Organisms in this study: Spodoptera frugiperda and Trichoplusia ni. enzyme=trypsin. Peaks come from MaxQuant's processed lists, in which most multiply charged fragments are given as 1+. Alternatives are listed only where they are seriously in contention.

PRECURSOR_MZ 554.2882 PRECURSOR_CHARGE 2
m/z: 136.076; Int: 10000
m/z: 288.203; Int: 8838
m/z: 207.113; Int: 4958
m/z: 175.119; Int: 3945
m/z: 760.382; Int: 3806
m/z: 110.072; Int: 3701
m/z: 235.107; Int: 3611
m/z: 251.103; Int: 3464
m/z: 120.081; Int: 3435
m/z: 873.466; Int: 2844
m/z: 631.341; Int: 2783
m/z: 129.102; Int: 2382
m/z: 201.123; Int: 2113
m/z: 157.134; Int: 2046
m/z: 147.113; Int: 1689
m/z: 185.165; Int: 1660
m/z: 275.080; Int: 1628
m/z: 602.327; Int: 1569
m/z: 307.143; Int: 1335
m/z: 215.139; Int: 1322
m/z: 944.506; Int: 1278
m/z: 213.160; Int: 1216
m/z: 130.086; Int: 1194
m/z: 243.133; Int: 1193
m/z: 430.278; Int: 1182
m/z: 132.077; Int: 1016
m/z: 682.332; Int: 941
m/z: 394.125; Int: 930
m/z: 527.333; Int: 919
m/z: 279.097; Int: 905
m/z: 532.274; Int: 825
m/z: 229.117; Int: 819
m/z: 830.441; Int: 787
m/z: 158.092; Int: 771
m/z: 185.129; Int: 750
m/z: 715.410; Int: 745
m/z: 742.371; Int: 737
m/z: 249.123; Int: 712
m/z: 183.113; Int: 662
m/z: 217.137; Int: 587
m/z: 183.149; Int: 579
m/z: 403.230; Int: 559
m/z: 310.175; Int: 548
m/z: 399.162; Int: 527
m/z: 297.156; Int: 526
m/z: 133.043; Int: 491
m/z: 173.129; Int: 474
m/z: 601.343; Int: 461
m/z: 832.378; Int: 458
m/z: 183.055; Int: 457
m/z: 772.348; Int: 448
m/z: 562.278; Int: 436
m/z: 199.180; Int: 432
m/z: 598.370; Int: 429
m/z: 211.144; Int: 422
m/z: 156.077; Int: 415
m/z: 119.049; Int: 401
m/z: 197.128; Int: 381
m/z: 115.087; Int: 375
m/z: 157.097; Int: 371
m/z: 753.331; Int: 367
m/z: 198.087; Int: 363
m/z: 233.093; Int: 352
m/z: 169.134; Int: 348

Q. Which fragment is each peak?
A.
175.119,y1
288.203,y2
403.230,y3
532.274,y4
631.341,y5
760.382,y6
873.466,y7
944.506,y8
235.107,b2
158.092,y1-17
742.371,y6-18
207.113,a2
157.134,AI-28 internal
185.129,AI internal
201.123,EV-28 internal
215.139,IE-28 internal
229.117,EV internal
243.133,IE internal
136.076,Imm-Y

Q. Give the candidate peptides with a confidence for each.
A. YAIEVEDIR
Conf.: almost certain